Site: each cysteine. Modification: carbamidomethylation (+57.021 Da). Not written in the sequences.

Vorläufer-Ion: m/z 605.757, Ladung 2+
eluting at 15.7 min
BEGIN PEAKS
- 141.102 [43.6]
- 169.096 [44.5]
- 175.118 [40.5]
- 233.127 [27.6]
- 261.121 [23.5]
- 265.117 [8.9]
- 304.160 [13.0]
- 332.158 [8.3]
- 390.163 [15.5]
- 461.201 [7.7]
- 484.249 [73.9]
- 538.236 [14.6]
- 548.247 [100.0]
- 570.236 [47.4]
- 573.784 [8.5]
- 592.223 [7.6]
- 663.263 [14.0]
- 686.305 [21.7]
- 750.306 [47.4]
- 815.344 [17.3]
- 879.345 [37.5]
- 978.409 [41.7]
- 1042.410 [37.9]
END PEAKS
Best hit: APYQ(+0.98)SDPEM(+15.99)R
Chance of being right: 0.85
Could also be: APYQ(+0.98)SDP(+15.99)EMR (confidence 0.10)
The doubt is over which residue is modified.
PTMs: deamidation on Q4 and oxidation on M9 | Molecular formula: C50H75N13O20S | Calculated mass: 1209.4972 Da | Neutral mass: 1209.499 Da | Order not shown by the fragments: S5-D6, P7-M9
Fragment assignments, assuming the first: 548.247 is y4, 484.249 is y4-CH4SO, 570.236 is y9++, 750.306 is y6, 169.096 is b2, 141.102 is a2, 978.409 is y8-CH4SO, 175.118 is y1, 1042.410 is y8, 879.345 is y7, 233.127 is PY-CO internal, 261.121 is PY internal, 686.305 is y6-CH4SO, 815.344 is y7-CH4SO, 390.163 is PYQ(+0.98) internal, 538.236 is y9-CH4SO++, 663.263 is b6, 332.158 is b3, 461.201 is b4, 592.223 is PYQ(+0.98)SD internal

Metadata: Sample details: organism: Homo sapiens; material: dental calculus (ancient). Protein cleavage by trypsin. Data acquired on Q Exactive HF.